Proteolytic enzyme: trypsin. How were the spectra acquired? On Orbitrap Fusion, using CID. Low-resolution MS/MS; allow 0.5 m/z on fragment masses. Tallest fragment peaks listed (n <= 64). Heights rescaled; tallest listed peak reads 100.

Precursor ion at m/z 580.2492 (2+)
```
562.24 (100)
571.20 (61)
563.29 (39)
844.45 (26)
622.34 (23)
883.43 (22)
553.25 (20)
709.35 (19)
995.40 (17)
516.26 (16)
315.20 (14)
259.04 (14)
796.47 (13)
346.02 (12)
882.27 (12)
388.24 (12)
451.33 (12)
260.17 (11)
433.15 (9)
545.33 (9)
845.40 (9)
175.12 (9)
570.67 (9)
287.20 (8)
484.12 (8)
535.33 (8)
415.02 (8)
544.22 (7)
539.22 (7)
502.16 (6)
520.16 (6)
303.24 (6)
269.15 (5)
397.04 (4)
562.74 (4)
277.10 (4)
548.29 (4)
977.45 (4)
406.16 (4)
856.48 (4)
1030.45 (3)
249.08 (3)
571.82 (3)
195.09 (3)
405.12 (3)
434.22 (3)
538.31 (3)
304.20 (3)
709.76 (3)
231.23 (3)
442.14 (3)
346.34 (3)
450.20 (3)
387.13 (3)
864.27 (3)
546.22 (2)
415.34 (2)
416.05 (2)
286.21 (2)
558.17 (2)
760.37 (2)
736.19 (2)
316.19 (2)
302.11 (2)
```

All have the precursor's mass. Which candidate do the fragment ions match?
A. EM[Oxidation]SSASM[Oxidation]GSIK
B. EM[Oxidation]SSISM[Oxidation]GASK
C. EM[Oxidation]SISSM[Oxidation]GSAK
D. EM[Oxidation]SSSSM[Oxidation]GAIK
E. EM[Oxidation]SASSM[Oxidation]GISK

D = EM[Oxidation]SSSSM[Oxidation]GAIK. Totals of matched b and y ions: 8 for A, 7 for B, 5 for C, 12 for D and 5 for E.

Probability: 99%
Peak identities:
260.17,y2
388.24,y4
535.33,y5
622.34,y6
709.35,y7
796.47,y8
883.43,y9
1030.45,y10
277.10,b2
451.33,b4
538.31,b5
259.04,b2-H2O
346.02,b3-H2O
433.15,b4-H2O
520.16,b5-H2O
882.27,b9-H2O
995.40,b10-H2O
249.08,a2
571.20,precursor-H2O++
434.22,b4-H2O M+1